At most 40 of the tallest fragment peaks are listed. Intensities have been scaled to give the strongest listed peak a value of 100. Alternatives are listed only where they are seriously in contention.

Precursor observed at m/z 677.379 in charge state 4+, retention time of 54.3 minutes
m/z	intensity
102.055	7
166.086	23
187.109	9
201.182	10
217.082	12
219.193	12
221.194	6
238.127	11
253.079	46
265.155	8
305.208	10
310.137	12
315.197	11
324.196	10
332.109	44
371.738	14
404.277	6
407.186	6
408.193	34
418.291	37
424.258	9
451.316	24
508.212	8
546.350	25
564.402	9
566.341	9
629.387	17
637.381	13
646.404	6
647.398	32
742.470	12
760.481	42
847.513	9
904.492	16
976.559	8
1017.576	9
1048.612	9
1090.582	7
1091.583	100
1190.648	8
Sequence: [iTRAQ8plex]-VLEEELPILVQC[Carbamidomethyl]EGGVADK[iTRAQ8plex]
How sure: 0.90
Modifications: an iTRAQ 8-plex tag on the N-terminus, carbamidomethylation on C12 and an iTRAQ 8-plex tag on K19; Formula: C105[13C]14H200N28[15N]2O38S; Calculated mass: 2705.4771 Da; Share of listed intensity explained: 13%; Backbone bonds with an ion: 7 of 18; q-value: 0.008; Organism: Penaeus vannamei; Order taken from the database: L2-E3, P7-V16
Interpreted peaks: 451.316 = y1, 904.492 = b5, 637.381 = y3, 1017.576 = b6, 566.341 = y2, 102.055 = imm(E), 404.277 = b1, 646.404 = b3

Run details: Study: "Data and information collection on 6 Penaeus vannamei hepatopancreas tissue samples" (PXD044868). The sample was sourced from Penaeus vannamei. Experimental condition: material: hepatopancreas; treatment: white spot syndrome virus infection; time: 12 h post infection. The protease used was trypsin. Mass spectrometer used: Q Exactive HF.